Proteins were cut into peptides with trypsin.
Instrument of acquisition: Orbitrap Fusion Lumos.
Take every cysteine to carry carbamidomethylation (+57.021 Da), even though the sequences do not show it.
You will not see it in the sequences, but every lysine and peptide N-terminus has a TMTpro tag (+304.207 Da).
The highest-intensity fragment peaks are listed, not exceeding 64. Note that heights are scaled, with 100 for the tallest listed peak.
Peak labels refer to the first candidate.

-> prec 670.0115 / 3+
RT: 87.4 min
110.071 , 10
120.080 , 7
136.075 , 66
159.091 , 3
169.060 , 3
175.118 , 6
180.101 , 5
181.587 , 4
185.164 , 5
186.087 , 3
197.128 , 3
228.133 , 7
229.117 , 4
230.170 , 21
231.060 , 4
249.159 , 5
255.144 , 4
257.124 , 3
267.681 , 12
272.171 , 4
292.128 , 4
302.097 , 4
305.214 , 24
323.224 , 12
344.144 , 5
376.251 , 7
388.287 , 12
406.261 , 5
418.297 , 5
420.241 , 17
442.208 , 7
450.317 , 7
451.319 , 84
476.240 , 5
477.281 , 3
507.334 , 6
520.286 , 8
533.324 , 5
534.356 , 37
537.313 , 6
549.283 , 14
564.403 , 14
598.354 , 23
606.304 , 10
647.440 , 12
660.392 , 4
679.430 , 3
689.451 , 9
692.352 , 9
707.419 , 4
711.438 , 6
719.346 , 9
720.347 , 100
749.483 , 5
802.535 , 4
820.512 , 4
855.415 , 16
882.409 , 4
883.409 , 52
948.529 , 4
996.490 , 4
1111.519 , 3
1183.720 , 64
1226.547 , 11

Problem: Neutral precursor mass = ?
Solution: (m/z − 1.00728) × 3 = 2007.013 Da.

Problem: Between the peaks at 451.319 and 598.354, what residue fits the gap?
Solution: The spacing of 147.035 matches methionine (M) with oxidation, whose residue mass is 147.035.

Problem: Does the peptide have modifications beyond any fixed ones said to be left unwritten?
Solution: Yes, modified as follows: oxidation on M11.

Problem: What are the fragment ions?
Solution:
m/z 451.319: y1
m/z 598.354: y2
m/z 711.438: y3
m/z 420.241: b1
m/z 549.283: b2
m/z 606.304: b3
m/z 720.347: b4
m/z 883.409: b5
m/z 996.490: b6
m/z 1111.519: b7
m/z 1226.547: b8
m/z 534.356: y2-CH4SO
m/z 647.440: y3-CH4SO
m/z 948.529: y6-CH4SO
m/z 692.352: a4
m/z 855.415: a5
m/z 229.117: internal LD
m/z 231.060: internal DD
m/z 302.097: internal DDA
m/z 344.144: internal LDD
m/z 136.075: Imm-Y
m/z 305.214: cleaved tag

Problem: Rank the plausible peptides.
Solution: DEGNYLDDALM[Oxidation]K
Confidence: high
Alternatives: n/a

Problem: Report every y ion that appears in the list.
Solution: y1, y2 and y3.

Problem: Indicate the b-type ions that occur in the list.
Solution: b1, b2, b3, b4, b5, b6, b7 and b8.